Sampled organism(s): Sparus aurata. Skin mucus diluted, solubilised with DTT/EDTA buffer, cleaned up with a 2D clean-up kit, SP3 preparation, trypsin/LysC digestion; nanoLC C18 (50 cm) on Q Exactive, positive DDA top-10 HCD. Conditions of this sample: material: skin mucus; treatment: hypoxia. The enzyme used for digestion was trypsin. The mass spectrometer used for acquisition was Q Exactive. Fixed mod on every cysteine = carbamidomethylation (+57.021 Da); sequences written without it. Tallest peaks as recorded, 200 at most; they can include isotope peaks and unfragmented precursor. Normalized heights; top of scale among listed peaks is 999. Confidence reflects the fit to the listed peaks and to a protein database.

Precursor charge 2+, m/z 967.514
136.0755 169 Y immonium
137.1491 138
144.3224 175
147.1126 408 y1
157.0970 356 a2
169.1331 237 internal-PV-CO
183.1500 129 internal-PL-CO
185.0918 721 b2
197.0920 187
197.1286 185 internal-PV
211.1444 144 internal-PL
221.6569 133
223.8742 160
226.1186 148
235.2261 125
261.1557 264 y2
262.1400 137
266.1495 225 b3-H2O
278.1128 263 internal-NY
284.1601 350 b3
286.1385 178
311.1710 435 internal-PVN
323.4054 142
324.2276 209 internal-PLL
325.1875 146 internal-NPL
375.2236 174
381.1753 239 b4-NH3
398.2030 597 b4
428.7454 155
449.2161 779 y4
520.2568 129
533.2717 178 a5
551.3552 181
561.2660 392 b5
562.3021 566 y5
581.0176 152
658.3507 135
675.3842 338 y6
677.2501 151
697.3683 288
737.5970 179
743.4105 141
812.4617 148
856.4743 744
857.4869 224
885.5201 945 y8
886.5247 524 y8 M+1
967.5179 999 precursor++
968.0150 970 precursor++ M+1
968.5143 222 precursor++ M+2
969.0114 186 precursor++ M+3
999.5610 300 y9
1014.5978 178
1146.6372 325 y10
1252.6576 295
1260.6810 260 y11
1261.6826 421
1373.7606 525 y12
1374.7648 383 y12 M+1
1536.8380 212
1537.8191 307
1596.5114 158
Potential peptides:
1. SPVNYLNFNPLLLGMNK (99%)
Molecular formula: C89H140N22O24S
Bond coverage: 13 of 16
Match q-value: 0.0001
Source protein: Lymphocyte antigen 75 (LY75, A0A671XYD7)
Taxon: Sparus aurata
Observed mass: 1933.013 Da
Residues the ladder does not order: S1-P2, P10-L11, G14-M15